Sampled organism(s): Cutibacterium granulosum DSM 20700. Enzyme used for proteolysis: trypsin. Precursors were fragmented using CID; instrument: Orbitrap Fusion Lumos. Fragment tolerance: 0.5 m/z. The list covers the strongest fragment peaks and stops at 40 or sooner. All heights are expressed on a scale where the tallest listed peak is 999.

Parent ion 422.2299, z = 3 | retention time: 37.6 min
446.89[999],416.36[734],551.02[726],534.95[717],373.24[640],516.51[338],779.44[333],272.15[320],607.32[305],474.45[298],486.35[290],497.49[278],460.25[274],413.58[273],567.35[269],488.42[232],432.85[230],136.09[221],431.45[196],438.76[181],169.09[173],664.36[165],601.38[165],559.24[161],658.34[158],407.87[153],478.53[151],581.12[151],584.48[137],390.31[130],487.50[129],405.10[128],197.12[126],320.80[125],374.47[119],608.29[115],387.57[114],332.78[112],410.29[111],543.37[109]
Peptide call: KYPAFGN[Deamidated]LTPR, 99%
Mods: deamidation on N7; Elemental formula: C59H89N15O16; Monoisotopic mass: 1263.6612 Da; Precursor mass error: +5.3 ppm; Cleavages seen: 7 of 10; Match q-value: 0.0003; Observed mass: 1263.668 Da
Annotation: y2+ = 272.15, y3+ = 373.24, y4+ = 486.35, y5+ = 601.38, y6+ = 658.34, y8++ = 438.76, b4+ = 460.25, b5+ = 607.32, b6+ = 664.36, b6++ = 332.78, b7+ = 779.44, b7++ = 390.31, b8++ = 446.89, b9++ = 497.49, y6-H2O++ = 320.80, b9-H2O++ = 488.42, prec-H2O+++ = 416.36, immonium Y = 136.09, b5+ M+1 = 608.29